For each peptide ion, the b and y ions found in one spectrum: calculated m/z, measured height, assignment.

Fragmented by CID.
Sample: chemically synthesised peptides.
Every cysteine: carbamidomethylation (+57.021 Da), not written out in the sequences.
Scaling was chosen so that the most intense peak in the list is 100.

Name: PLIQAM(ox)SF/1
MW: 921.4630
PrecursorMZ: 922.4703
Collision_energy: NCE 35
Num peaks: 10
324.228 14 b3
400.154 11 y3
452.287 70 b4
471.191 8 y4
523.324 72 b5
599.249 40 y5
670.359 83 b6
712.333 69 y6
757.391 100 b7
825.417 20 y7

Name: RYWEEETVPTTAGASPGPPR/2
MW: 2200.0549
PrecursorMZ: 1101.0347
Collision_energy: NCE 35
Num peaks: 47
369.224 5 y3
426.246 7 y4
455.741 3 y10^2
506.251 25 b3
523.299 38 y5
610.331 16 y6
635.294 64 b4
646.301 3 b10^2
654.849 4 y14^2
681.368 6 y7
719.370 11 y15^2
732.344 5 b12^2
738.389 23 y8
760.854 4 b13^2
764.336 47 b5
783.892 4 y16^2
796.373 1 b14^2
809.426 23 y9
839.889 8 b15^2
848.413 7 y17^2
888.415 5 b16^2
893.379 79 b6
910.474 24 y10
916.926 4 b17^2
941.453 5 y18^2
965.453 4 b18^2
994.427 56 b7
1011.522 14 y11
1013.979 4 b19^2
1022.984 8 y19^2
1093.495 65 b8
1108.575 76 y12
1190.548 5 b9
1207.643 39 y13
1291.595 20 b10
1308.691 100 y14
1392.643 9 b11
1437.733 68 y15
1463.680 13 b12
1520.702 16 b13
1566.776 64 y16
1591.739 25 b14
1678.771 34 b15
1695.818 9 y17
1775.823 2 b16
1832.845 13 b17
1881.898 9 y18

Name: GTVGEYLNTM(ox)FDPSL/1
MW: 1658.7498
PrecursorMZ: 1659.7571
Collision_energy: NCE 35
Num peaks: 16
607.272 3 b6
720.356 5 b7
725.317 1 y6
826.365 5 y7
834.399 4 b8
935.447 6 b9
940.408 9 y8
1053.492 7 y9
1082.482 7 b10
1216.555 7 y10
1229.551 7 b11
1344.578 100 b12
1345.598 9 y11
1402.620 8 y12
1501.688 3 y13
1528.662 24 b14

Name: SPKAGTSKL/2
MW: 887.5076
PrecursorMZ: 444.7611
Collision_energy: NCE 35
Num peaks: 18
132.102 4 y1
185.092 4 b2
260.197 3 y2
271.650 5 b6^2
288.671 1 y6^2
313.187 8 b3
315.166 6 b7^2
347.229 2 y3
352.719 37 y7^2
379.214 100 b8^2
384.224 6 b4
401.245 11 y8^2
505.298 8 y5
542.293 5 b6
576.335 13 y6
629.325 16 b7
704.430 5 y7
757.420 6 b8

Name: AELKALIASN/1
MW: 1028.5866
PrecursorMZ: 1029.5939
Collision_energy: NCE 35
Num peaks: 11
314.171 1 b3
442.266 4 b4
513.303 11 b5
588.335 3 y6
626.387 35 b6
716.430 6 y7
739.471 100 b7
810.508 86 b8
829.514 32 y8
897.540 84 b9
958.557 1 y9

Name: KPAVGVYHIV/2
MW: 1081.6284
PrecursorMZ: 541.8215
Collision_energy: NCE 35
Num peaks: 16
226.155 3 b2
227.145 2 b5^2
231.170 5 y2
368.229 2 y3
396.261 4 b4
426.740 59 b8^2
477.774 11 y9^2
483.282 100 b9^2
531.293 3 y4
552.350 2 b6
687.382 5 y6
715.414 5 b7
786.451 2 y7
852.473 19 b8
857.488 4 y8
954.541 8 y9

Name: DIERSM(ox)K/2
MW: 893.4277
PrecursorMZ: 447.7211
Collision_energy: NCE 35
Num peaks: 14
147.113 7 y1
229.118 13 b2
269.144 3 y4^2
294.148 3 y2
333.666 14 y5^2
358.161 32 b3
374.668 2 b6^2
381.180 8 y3
390.208 100 y6^2
514.262 7 b4
537.281 19 y4
601.294 6 b5
666.324 41 y5
748.329 21 b6

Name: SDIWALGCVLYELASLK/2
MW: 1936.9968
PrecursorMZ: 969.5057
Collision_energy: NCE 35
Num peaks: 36
316.150 3 b3
347.229 18 y3
418.266 5 y4
468.774 1 y8^2
502.230 5 b4
518.308 1 y9^2
531.350 10 y5
573.267 20 b5
598.323 8 y10^2
626.834 4 y11^2
660.393 20 y6
683.376 4 y12^2
686.351 22 b6
718.895 5 y13^2
743.372 10 b7
811.934 17 y14^2
823.456 44 y7
868.476 5 y15^2
903.403 9 b8
925.990 9 y16^2
936.540 23 y8
1002.471 10 b9
1035.609 13 y9
1115.555 21 b10
1195.639 19 y10
1252.661 100 y11
1278.619 8 b11
1365.745 32 y12
1407.661 7 b12
1436.782 9 y13
1520.745 9 b13
1591.782 12 b14
1622.861 2 y14
1678.815 2 b15
1735.945 3 y15
1791.899 3 b16

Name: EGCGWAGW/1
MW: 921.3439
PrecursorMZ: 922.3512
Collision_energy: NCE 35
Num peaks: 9
333.156 5 y3
404.123 20 b4
519.235 11 y4
576.257 18 y5
590.203 48 b5
661.240 82 b6
718.261 100 b7
736.287 27 y6
793.309 5 y7